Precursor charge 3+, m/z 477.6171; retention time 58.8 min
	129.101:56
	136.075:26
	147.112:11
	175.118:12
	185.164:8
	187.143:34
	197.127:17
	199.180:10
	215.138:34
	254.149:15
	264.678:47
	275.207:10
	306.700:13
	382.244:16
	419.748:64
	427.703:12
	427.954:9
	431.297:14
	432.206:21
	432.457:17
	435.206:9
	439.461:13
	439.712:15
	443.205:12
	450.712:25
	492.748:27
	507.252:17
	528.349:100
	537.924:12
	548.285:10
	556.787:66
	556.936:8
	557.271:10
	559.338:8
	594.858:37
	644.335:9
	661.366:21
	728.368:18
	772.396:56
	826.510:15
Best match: ELAYKGQIPGVKK (0.99)
Modifications: none; Formula: C66H111N17O18; Theoretical neutral mass: 1429.8293 Da; Error: +0.1 ppm; Matched intensity: 48%; Bond coverage: 7 of 12; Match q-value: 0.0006; Stretches of unproven order: E1-L2, Y4-K5, G6-I8, G10-V11
Explained peaks:
	129.101:56 <y1-H2O>
	136.075:26 <imm Y>
	147.112:11 <y1>
	175.118:12 <n/a>
	185.164:8 <n/a>
	187.143:34 <n/a>
	197.127:17 <n/a>
	199.180:10 <n/a>
	215.138:34 <a2>
	254.149:15 <PGV internal>
	264.678:47 <y5 2+>
	275.207:10 <y2>
	306.700:13 <n/a>
	382.244:16 <PGVK internal>
	419.748:64 <n/a>
	427.703:12 <n/a>
	427.954:9 <n/a>
	431.297:14 <y4>
	432.206:21 <n/a>
	432.457:17 <n/a>
	435.206:9 <n/a>
	439.461:13 <n/a>
	439.712:15 <n/a>
	443.205:12 <n/a>
	450.712:25 <n/a>
	492.748:27 <n/a>
	507.252:17 <n/a>
	528.349:100 <y5>
	537.924:12 <n/a>
	548.285:10 <n/a>
	556.787:66 <n/a>
	556.936:8 <n/a>
	557.271:10 <n/a>
	559.338:8 <y10 2+>
	594.858:37 <y11 2+>
	644.335:9 <b6-H2O>
	661.366:21 <n/a>
	728.368:18 <n/a>
	772.396:56 <b7-H2O>
	826.510:15 <y8>

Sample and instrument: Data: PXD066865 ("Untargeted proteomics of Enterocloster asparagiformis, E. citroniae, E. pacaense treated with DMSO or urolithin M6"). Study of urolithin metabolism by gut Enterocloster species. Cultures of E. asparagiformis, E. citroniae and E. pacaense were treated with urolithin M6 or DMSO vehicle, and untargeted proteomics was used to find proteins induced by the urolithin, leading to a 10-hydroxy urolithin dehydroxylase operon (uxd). Sample conditions: material: cell lysate; treatment: vehicle (DMSO); time: 4 h. The peptides result from digestion with trypsin. Acquisition was done on Orbitrap Fusion.